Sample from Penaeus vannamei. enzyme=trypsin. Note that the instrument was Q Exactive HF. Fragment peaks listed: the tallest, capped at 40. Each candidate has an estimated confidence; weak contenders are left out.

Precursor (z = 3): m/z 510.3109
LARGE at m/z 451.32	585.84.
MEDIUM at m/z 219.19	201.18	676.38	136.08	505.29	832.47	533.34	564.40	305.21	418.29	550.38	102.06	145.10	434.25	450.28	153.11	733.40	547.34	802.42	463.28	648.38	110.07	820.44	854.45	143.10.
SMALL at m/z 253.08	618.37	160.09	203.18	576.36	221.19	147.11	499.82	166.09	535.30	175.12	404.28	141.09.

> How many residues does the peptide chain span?
Residues: 8.

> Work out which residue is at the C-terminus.
K, that is, lysine.

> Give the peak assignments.
y1 +K[iTRAQ8plex] (451.32); y2 +V (550.38); b1 +[iTRAQ8plex]-I (418.29); b2 +E (547.34); b3 +E (676.38); b5 +VG (832.47); a3 (648.38); imm(E) (102.06); cleaved tag (305.21)

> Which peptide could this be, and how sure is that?
[iTRAQ8plex]-IEEVGFVK[iTRAQ8plex] - confident, 99%